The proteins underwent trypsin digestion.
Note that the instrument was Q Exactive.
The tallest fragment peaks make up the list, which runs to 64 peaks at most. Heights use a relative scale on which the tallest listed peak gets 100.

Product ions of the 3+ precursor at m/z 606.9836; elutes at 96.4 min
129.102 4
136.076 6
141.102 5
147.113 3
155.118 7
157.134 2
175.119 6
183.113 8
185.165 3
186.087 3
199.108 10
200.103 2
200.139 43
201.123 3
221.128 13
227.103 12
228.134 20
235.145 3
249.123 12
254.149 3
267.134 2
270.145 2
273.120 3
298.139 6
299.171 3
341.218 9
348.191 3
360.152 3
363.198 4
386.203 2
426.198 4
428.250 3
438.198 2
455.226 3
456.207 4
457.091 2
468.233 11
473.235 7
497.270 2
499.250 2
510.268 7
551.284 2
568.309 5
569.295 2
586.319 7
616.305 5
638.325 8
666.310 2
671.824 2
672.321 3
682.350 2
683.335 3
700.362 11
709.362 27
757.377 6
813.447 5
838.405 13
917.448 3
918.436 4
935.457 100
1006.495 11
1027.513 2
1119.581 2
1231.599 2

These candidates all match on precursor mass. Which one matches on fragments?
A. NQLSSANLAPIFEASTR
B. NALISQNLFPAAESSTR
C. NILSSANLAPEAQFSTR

Which one? C, NILSSANLAPEAQFSTR. Matched b and y ions stand at 2 for A, 4 for B and 16 for C.

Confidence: almost certain
Assigned peaks:
y1: 175.119
internal LS-H2O: 183.113
internal AN: 186.087
internal PE-CO: 199.108
internal AQ: 200.103
a2: 200.139
internal LS: 201.123
internal PE: 227.103
b2: 228.134
internal SAN: 273.120
internal APE: 298.139
internal ANL: 299.171
b3: 341.218
internal SSAN: 360.152
y3: 363.198
internal SANL: 386.203
internal PEAQ: 426.198
b4: 428.250
y8^2+: 468.233
b5-H2O: 497.270
y4: 510.268
y10-H2O^2+: 551.284
b6-H2O: 568.309
b6-NH3: 569.295
b6: 586.319
y5: 638.325
b7-H2O: 682.350
b7-NH3: 683.335
b7: 700.362
y6: 709.362
b8: 813.447
y7: 838.405
y8-H2O: 917.448
y8-NH3: 918.436
y8: 935.457
y9: 1006.495
y10: 1119.581